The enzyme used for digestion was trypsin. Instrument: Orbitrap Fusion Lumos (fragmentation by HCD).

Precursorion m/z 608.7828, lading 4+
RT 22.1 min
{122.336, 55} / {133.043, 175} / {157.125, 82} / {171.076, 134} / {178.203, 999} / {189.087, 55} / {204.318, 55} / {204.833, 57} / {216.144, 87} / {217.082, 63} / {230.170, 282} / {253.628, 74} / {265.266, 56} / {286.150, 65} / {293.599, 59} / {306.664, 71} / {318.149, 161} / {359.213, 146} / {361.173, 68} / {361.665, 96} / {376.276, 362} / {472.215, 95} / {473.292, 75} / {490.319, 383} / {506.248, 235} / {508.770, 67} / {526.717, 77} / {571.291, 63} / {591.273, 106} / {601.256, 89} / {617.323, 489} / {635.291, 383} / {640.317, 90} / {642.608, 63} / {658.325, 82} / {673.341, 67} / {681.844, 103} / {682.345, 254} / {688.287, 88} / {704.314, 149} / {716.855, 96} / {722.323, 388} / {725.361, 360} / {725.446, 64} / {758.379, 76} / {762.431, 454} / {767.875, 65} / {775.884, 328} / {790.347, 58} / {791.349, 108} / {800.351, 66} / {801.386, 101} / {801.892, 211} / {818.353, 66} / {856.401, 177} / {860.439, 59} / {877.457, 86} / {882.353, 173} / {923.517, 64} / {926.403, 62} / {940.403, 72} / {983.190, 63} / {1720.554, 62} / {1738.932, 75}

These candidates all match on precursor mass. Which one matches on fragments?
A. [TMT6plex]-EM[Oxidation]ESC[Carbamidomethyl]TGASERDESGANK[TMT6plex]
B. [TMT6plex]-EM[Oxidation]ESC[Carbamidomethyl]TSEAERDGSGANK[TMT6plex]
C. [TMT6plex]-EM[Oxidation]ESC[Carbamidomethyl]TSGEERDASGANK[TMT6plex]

[TMT6plex]-EM[Oxidation]ESC[Carbamidomethyl]TSEAERDGSGANK[TMT6plex], listed as B.

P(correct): 99%
Interpreted peaks: 376.28: y1; 490.32: y2; 762.43: y6; 877.46: y7; 617.32: y10^2; 681.84: y11^2; 725.36: y12^2; 775.88: y13^2; 359.21: b1; 506.25: b2; 635.29: b3; 722.32: b4; 882.35: b5; 473.29: y2-17; 860.44: y7-17; 508.77: y8-17^2; 571.29: b3-64; 658.33: b4-64; 704.31: b4-18; 818.35: b5-64; 171.08: int(TS-18); 189.09: int(TS); 217.08: int(ES); 286.15: int(ER); 472.22: int(AERD); 133.04: Imm-C(cam); 230.17: cleaved tag